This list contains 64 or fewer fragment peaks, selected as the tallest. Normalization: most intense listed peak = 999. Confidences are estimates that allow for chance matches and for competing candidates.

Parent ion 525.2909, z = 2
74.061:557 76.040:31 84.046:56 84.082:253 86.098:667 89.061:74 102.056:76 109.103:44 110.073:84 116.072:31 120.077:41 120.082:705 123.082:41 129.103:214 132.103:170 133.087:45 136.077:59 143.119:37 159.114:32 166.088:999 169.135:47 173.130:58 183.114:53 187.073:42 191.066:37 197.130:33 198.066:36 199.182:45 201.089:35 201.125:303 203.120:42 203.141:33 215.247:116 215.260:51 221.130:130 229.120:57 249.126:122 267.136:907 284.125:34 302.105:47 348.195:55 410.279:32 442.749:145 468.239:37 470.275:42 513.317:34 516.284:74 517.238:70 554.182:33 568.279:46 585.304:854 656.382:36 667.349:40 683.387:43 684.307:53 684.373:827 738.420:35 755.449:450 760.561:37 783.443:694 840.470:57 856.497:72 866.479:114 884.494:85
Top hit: RLAEDVVTF - confident
Mods: none
Theoretical neutral mass: 1048.5553 Da
Bond coverage: 5 of 8
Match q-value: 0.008
Protein: Exportin-5 (XPO5, Q9HAV4)
Protein positions: 159-167
Measured neutral mass: 1048.567 Da
Residues the ladder does not order: R1-E4
Peak labels:
74.061  imm. T
84.046  imm. E-H2O
86.098  imm. L/I
102.056  imm. E
120.082  imm. F
166.088  y1
173.130  VT-CO internal
183.114  VT-H2O internal
201.089  AE internal
201.125  VT internal
249.126  y2-H2O
267.136  y2
348.195  y3-H2O
442.749  b8²⁺
470.275  b4
516.284  precursor-H2O²⁺
568.279  b5-NH3
585.304  b5
656.382  a6
667.349  b6-NH3
684.373  b6
755.449  a7
783.443  b7
856.497  a8
866.479  b8-H2O
884.494  b8

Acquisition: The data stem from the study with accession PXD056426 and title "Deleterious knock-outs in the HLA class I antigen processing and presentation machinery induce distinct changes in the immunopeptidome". This one is from Homo sapiens. Sample conditions: strain: HAP1; material: cultured cells; extract: HLA class I immunopeptides (W6/32 immunoprecipitation). Protease digestion: not performed. Measured on Q Exactive HF (HCD).